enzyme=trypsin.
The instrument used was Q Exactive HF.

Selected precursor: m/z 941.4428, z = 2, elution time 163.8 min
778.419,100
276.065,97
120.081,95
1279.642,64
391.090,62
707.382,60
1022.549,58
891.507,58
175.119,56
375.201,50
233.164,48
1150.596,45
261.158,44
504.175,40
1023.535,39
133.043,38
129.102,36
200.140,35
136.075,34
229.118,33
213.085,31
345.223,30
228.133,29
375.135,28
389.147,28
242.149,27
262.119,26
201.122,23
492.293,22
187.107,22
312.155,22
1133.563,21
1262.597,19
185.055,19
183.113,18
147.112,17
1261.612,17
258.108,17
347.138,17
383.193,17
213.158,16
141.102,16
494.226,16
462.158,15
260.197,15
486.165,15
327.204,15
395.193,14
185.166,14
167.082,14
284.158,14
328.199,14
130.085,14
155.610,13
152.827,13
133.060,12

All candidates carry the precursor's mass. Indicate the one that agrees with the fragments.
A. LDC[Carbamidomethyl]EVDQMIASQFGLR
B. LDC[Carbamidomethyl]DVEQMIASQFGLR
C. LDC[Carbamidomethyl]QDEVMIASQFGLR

Candidate B: LDC[Carbamidomethyl]DVEQMIASQFGLR.

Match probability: 0.99
Peak labels: 120.081 -> immonium F, 133.043 -> immonium C(cam), 175.119 -> y1, 201.122 -> a2, 229.118 -> b2, 258.108 -> internal EQ, 276.065 -> internal DC[Carbamidomethyl], 328.199 -> y3-17, 345.223 -> y3, 375.135 -> internal C[Carbamidomethyl]DV, 389.147 -> b3, 391.090 -> internal DC[Carbamidomethyl]D, 486.165 -> b4-18, 492.293 -> y4, 504.175 -> b4, 707.382 -> y6, 778.419 -> y7, 891.507 -> y8, 1022.549 -> y9, 1150.596 -> y10, 1279.642 -> y11